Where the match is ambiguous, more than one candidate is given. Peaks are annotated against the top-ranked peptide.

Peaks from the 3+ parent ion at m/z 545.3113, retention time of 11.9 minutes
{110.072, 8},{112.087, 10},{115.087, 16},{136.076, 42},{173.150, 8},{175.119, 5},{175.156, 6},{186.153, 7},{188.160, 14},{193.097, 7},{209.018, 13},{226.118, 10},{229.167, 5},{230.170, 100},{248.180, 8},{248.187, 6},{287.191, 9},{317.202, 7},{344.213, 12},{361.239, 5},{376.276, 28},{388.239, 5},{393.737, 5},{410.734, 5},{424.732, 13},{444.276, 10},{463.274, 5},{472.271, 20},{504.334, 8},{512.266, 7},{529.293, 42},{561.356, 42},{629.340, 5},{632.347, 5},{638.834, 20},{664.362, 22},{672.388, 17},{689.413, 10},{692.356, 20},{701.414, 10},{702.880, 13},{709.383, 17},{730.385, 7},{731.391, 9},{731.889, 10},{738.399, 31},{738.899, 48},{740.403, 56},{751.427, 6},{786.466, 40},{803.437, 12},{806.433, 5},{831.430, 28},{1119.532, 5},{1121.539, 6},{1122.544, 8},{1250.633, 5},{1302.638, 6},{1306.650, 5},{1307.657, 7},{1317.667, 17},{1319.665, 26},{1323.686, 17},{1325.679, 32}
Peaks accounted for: {"376.276": "y1 +K(tmt)", "504.334": "y2 +Q", "561.356": "y3 +G", "689.413": "y4 +Q", "786.466": "y5 +P", "393.737": "y5²⁺", "287.191": "b1 +(tmt)-G", "344.213": "b2 +G", "472.271": "b3 +Q", "529.293": "b4 +G", "692.356": "b5 +Y", "424.732": "b6²⁺ +R", "672.388": "y4-NH3", "463.274": "y6-NH3²⁺", "512.266": "b4-NH3", "831.430": "b6-NH3", "444.276": "a3", "664.362": "a5", "112.087": "immonium R-NH3", "136.076": "immonium Y", "230.170": "tag ion"}
Peptide: (tmt)-GGQGYRPQGQK(tmt) - 99%
Calculated monoisotopic mass: 1632.9102 Da | Mass error: +1.2 ppm | Intensity explained: 48% | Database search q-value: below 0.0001 | Species: Homo sapiens | Order not fixed by the main ion series: none

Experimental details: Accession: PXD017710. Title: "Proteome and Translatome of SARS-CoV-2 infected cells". Organism of origin: Homo sapiens. Sample details: run type: fraction series; material: cells; fraction: 4. For digestion, trypsin was used. Acquisition: HCD on Q Exactive HF.